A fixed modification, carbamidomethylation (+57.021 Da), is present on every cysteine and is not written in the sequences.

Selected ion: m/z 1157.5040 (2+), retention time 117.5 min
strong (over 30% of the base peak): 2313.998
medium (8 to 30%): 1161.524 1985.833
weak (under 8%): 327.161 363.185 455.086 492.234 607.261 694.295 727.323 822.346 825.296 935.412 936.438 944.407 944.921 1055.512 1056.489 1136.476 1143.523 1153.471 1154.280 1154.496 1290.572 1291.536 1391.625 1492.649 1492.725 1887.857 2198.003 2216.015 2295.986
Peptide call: SLQPTQS[+79.9663]TTEPEIQSDESEK, tentative; SLQPT[+79.9663]QSTTEPEIQSDESEK, speculative; SLQPTQST[+79.9663]TEPEIQSDESEK, speculative
The peaks do not settle the modification site.
Peaks accounted for, taking the likeliest candidate: {"y3": 363.185, "y4": 492.234, "y5": 607.261, "y6": 694.295, "b7": 822.346, "b10-H3PO4": 1055.512, "b10-NH3": 1136.476, "y10-H2O": 1143.523, "b10": 1153.471, "y10": 1161.524, "y11": 1290.572, "y12": 1391.625, "b13": 1492.649, "y17-H3PO4": 1887.857, "y17": 1985.833, "precursor": 2313.998}

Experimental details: Proteins were subjected to digestion with trypsin. Spectra from TripleTOF 5600.